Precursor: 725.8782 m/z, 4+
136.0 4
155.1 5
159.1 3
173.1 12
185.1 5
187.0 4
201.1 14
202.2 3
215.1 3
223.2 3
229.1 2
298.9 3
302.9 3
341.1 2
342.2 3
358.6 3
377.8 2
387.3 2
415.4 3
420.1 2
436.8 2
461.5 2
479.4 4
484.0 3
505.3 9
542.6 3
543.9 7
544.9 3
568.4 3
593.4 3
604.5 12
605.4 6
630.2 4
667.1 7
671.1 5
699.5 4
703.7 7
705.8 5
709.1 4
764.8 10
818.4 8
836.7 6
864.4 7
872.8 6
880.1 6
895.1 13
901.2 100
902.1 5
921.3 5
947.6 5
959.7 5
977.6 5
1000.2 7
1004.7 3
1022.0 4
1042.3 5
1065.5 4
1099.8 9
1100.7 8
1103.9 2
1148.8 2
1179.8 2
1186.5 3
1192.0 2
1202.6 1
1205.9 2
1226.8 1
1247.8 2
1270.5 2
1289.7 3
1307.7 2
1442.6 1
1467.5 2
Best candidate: AEPSRGTDSGAQEVVKDILEDVVTSAVK
How sure: high
Other contenders: none
Elemental formula: C122H206N34O47
Calculated monoisotopic mass: 2899.4775 Da
Matched intensity: 51%
Bond coverage: 10 of 27
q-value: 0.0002
Protein: Brefeldin A-inhibited guanine nucleotide-exchange protein 2 (Arfgef2, A2A5R2)
Peak identities: 173.1 (a2), 201.1 (b2), 302.9 (y6 2+), 387.3 (y4-NH3), 505.3 (y5), 604.5 (y6), 699.5 (b7), 709.1 (y13 2+), 818.4 (y8), 864.4 (b17 2+), 872.8 (y16 2+), 895.1 (y26-H2O 3+), 901.2 (b9 or y26 3+), 947.6 (y9), 977.6 (b19 2+), 1042.3 (b20 2+), 1099.8 (b21 2+)

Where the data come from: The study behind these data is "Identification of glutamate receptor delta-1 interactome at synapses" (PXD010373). organism=Mus musculus. Experimental condition: strain: Swiss; material: brain synaptic membrane fraction; time: postnatal day 15; extract: immunoprecipitation, on-bead tryptic digest. Enzyme used for proteolysis: trypsin. Fragmentation by HCD; spectra measured on Orbitrap Fusion Lumos. Fragments were measured at unit resolution, so match them within 0.5 m/z.